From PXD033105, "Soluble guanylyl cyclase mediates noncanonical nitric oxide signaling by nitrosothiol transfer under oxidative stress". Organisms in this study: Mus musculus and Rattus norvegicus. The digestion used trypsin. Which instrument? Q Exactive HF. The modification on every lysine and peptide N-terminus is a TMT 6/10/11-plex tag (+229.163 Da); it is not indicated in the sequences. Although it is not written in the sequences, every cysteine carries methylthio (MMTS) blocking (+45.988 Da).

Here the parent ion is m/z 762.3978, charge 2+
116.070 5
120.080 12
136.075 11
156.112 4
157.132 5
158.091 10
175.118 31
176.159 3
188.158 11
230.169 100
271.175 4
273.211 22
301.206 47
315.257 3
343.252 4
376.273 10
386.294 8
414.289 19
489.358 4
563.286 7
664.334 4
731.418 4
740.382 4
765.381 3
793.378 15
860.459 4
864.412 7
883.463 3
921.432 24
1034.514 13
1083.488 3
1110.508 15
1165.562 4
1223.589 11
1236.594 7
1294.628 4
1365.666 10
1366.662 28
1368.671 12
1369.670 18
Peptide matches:
  AICTEAGLMALR	99%
Modifications: only the fixed ones
Chemical formula: C61[13C]4H115N16[15N]O18S3
Monoisotopic mass: 1522.7873 Da
Mass error: -4.1 ppm
Share of listed intensity explained: 70%
Bond coverage: 11 of 11
Observed mass: 1522.781 Da
Interpreted peaks: 175.12 = y1, 731.42 = y7, 860.46 = y8, 1110.51 = y10, 1223.59 = y11, 301.21 = b1, 414.29 = b2, 563.29 = b3, 664.33 = b4, 793.38 = b5, 864.41 = b6, 921.43 = b7, 1034.51 = b8, 1165.56 = b9, 1236.59 = b10, 158.09 = y1-17, 271.18 = y2-17, 273.21 = a1, 386.29 = a2, 765.38 = a5, 230.17 = cleaved tag